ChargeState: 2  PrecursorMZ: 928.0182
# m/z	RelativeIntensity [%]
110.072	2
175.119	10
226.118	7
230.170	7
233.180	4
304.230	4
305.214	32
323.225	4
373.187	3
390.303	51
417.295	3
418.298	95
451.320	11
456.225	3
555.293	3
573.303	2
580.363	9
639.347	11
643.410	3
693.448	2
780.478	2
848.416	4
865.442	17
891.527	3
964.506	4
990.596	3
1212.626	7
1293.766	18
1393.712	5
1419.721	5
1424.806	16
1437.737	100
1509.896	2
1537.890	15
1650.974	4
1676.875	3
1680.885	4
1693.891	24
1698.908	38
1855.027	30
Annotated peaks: {"y1": 175.119, "PQ internal": 226.118, "tag ion": 305.214, "PQF internal": 373.187, "a1": 390.303, "b1": 418.298, "PQFTV internal": 573.303, "y5": 639.347, "b3": 643.410, "y7-NH3": 848.416, "y7": 865.442, "b5": 891.527, "y8": 964.506, "b6": 990.596, "y10": 1212.626, "y12-H2O": 1419.721, "y12": 1437.737, "parent": 1855.027}
Matches:
* (tmtpro)-IPQFTVPESYTLR	99%
Precursor mass error: +0.4 ppm

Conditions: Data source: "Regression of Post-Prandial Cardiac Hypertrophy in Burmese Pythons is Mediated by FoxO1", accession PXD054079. Sample from Python bivittatus. Digestion protease: trypsin. The instrument was Q Exactive HF-X. These are deconvoluted peaks, so an ion of higher charge, the precursor included, can appear at its 1+ m/z.